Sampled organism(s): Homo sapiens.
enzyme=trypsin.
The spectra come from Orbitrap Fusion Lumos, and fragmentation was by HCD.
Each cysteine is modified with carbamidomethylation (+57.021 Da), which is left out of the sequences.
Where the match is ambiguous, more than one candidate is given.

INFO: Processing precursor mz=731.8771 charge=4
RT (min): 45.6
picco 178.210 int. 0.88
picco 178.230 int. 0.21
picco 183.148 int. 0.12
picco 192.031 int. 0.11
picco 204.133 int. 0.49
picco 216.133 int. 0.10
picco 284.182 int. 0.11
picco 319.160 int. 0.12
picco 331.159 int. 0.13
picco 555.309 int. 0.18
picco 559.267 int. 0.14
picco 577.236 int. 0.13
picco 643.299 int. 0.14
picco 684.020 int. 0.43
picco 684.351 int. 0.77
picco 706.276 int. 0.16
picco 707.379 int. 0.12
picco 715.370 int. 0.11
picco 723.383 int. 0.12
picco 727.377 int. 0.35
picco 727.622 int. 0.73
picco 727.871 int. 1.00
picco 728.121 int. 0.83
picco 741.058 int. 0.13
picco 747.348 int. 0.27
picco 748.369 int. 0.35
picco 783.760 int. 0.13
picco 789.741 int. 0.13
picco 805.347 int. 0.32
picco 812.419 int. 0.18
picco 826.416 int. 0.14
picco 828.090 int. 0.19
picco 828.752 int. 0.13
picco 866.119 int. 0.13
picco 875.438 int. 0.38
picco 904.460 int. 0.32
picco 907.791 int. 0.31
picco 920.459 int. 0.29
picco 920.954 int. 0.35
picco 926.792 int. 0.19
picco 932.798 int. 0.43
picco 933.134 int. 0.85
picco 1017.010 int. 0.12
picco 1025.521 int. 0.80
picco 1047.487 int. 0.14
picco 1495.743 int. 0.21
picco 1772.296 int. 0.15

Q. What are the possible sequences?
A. KSDLDTSKPLSEKPITHK(gg)VEEEDGK
Probability: 99%

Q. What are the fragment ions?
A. 204.133 = y_2, 319.160 = y_3, 577.236 = y_5, 706.276 = y_6, 805.347 = y_7, 1047.487 = y_8, 643.299 = y_10++, 1495.743 = y_12, 748.369 = y_12++, 812.419 = y_13++, 920.459 = y_15++, 1025.521 = y_17++, 684.020 = y_17+++, 932.798 = y_24+++, 216.133 = b_2, 331.159 = b_3, 559.267 = b_5, 747.348 = b_7, 875.438 = b_8, 715.370 = b_13++, 707.379 = b_18+++, 826.416 = b_21+++, 907.791 = b_23+++, 926.792 = b_24+++, 1017.010 = y_17-NH3++, 727.377 = prec-H2O++++, 727.622 = prec-NH3++++, 555.309 = internal PLSEK, 684.351 = y_17+++ isotope, 727.871 = prec-NH3++++ isotope, 728.121 = prec-NH3++++ 2nd isotope, 920.954 = y_15++ isotope, 933.134 = y_24+++ isotope

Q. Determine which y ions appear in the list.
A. y2, y3, y5, y6, y7, y8, y10, y12, y13, y15, y17 and y24.

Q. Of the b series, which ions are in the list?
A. b2, b3, b5, b7, b8, b13, b18, b21, b23 and b24.

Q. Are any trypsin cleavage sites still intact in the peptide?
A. 1, C-terminal to K1.